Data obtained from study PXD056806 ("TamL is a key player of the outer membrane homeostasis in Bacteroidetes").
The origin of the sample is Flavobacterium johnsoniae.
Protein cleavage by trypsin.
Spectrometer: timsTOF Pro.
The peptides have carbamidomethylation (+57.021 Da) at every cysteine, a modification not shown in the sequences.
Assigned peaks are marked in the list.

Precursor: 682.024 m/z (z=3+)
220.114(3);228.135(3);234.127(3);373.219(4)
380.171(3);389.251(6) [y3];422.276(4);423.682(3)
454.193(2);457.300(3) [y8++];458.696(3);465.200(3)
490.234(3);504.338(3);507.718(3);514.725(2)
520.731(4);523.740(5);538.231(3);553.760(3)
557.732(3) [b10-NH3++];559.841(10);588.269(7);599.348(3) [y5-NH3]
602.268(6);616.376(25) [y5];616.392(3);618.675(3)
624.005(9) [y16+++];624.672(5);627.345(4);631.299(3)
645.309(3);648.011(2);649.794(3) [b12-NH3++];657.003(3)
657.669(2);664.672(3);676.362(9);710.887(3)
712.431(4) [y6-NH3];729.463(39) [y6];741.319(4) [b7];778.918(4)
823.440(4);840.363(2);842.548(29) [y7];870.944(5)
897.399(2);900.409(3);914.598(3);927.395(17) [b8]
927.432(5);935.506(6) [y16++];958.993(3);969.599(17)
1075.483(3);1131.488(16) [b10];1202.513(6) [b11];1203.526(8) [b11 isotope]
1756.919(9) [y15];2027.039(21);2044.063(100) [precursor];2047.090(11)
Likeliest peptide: SSINSHDWFGALINLNKK - very high, 99%
Matched intensity: 59%
Bond coverage: 9 of 17
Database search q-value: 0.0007
From protein: TonB-dependent Receptor Plug Domain (SAMN05444388_10978, A0A1M5S0F2)
Residues: 482-499
Protein's organism: Flavobacterium johnsoniae
Observed mass: 2043.050 Da
Termini: one end was not made by the enzyme
Order taken from the database: N4-D7, F9-G10, N14-L15, N16-K18